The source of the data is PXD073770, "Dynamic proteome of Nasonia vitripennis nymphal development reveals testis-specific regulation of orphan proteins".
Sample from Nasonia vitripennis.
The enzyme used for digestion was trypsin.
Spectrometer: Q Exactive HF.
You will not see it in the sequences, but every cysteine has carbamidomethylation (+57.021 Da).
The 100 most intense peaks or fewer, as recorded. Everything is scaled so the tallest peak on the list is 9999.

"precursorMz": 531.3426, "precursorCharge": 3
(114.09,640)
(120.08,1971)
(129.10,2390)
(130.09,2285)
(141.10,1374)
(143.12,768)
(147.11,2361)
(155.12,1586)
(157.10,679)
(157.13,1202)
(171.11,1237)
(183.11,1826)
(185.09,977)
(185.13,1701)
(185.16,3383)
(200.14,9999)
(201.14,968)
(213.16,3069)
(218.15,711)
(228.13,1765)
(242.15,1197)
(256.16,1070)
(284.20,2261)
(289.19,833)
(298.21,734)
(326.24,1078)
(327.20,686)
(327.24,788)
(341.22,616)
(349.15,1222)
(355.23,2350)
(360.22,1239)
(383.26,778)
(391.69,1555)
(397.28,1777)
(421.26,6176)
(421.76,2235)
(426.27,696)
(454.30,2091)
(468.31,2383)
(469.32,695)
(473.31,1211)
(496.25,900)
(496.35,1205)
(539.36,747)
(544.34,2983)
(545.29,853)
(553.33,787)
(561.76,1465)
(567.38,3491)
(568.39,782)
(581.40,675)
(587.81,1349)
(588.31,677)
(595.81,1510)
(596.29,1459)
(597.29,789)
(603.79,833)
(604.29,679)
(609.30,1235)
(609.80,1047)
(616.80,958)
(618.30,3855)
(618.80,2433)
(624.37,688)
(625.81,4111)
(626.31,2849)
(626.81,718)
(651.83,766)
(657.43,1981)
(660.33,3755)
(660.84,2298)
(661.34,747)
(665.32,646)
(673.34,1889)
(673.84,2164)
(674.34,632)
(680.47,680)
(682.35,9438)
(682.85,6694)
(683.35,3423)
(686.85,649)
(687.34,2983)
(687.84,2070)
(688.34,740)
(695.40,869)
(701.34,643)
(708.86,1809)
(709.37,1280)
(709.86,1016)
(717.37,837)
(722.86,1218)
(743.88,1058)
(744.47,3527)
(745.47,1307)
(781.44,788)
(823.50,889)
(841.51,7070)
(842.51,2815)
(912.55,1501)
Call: VLIAVAIAPSLALAAAK
Match confidence: 99%
Other contenders: -
PTMs: none
Calculated monoisotopic mass: 1591.0073 Da
Error: -0.8 ppm
From protein: Trifunctional purine biosynthetic protein adenosine-3 (A0A7M7G3M4)
Protein positions: 390-406
Measured neutral mass: 1591.006 Da
Residues whose order the peaks leave open: V1-L2, P9-S10
Ions assigned: 129.10 [y1-H2O], 130.09 [y1-NH3], 147.11 [y1], 185.16 [a2], 200.14 [y2-H2O], 201.14 [y2-H2O iso1], 213.16 [b2], 218.15 [y2], 242.15 [internal AVA], 256.16 [internal AIA], 284.20 [internal IAV], 289.19 [y3], 298.21 [internal LIA], 326.24 [b3], 327.20 [internal ALAA], 355.23 [internal IAVA], 360.22 [y4], 397.28 [b4], 421.26 [y9 2+], 421.76 [y9 2+ iso1], 473.31 [y5], 496.35 [b5], 544.34 [y6], 553.33 [internal PSLALA], 567.38 [b6], 568.39 [b6 iso1], 657.43 [y7], 680.47 [b7], 823.50 [y9-H2O], 841.51 [y9], 842.51 [y9 iso1], 912.55 [y10]